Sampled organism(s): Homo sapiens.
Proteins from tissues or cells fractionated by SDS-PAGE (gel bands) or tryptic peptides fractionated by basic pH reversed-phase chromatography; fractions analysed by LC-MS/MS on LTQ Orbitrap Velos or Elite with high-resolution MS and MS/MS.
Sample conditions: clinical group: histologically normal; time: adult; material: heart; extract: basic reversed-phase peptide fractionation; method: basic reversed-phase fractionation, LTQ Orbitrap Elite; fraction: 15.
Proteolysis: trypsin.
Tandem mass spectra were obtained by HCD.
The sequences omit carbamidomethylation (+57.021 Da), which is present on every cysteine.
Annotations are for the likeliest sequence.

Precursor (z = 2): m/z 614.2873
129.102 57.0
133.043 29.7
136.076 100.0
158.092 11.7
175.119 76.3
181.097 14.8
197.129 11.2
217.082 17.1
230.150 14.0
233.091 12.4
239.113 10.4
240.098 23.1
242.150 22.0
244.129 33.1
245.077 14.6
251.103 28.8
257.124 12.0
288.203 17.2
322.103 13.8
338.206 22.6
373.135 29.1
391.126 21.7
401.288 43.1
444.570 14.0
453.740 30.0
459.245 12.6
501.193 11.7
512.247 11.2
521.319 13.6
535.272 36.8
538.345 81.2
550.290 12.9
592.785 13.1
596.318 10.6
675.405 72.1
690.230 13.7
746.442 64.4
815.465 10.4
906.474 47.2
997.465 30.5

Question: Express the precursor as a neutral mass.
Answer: Subtract 1.00728 from the m/z and multiply the result by 2: 1226.560 Da.

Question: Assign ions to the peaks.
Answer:
m/z 175.12: y1
m/z 288.20: y2
m/z 401.29: y3
m/z 538.35: y4
m/z 675.41: y5
m/z 338.21: y5^2
m/z 746.44: y6
m/z 906.47: y7
m/z 453.74: y7^2
m/z 535.27: y8^2
m/z 322.10: b2
m/z 690.23: b5
m/z 158.09: y1-NH3
m/z 521.32: y4-NH3
m/z 459.25: internal AHHL
m/z 133.04: C(cam) immonium
m/z 136.08: Y immonium

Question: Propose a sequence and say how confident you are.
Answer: [Carbamyl]-DYCAHHLIR
Match confidence: 99%

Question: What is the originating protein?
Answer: NADH dehydrogenase [ubiquinone] 1 beta subcomplex subunit 7 (NDUFB7, P17568), residues 57 to 65.

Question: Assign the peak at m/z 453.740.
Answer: That peak, m/z 453.740, is y7^2: the last 7 residues (CAHHLIR), charge 2+.